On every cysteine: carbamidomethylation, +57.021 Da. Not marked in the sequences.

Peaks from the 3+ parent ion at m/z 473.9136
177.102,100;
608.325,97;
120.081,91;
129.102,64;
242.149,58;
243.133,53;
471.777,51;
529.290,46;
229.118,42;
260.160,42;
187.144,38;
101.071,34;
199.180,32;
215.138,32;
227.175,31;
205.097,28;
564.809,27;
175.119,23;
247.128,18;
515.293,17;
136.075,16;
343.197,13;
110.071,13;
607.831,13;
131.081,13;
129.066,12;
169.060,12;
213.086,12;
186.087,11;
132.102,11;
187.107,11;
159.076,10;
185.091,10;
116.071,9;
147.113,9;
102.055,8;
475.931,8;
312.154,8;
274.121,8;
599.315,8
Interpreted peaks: {"y1 +R": 175.119, "y5": 515.293, "y9++": 471.777, "y10++ +N(+0.98)": 529.290, "y11++ +A": 564.809, "y12++ +S": 608.325, "b2 +GF": 205.097, "y12-H2O++": 599.315, "b3-H2O": 274.121, "a2": 177.102, "int SA-CO": 131.081, "int SA": 159.076, "int VS": 187.107, "imm. F": 120.081}
First choice: GFSAN(+0.98)SARLPGVSR [90%]
Formula: C60H98N20O20; Theoretical neutral mass: 1418.7266 Da; Precursor error: -5.4 ppm; Intensity explained: 46%; Bond coverage: 6 of 13; Observed mass: 1418.719 Da; Residues the ladder does not order: G1-F2, S6-L9, P10-S13

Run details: Origin (species): Homo sapiens. Protease: trypsin. Dissociation method: HCD.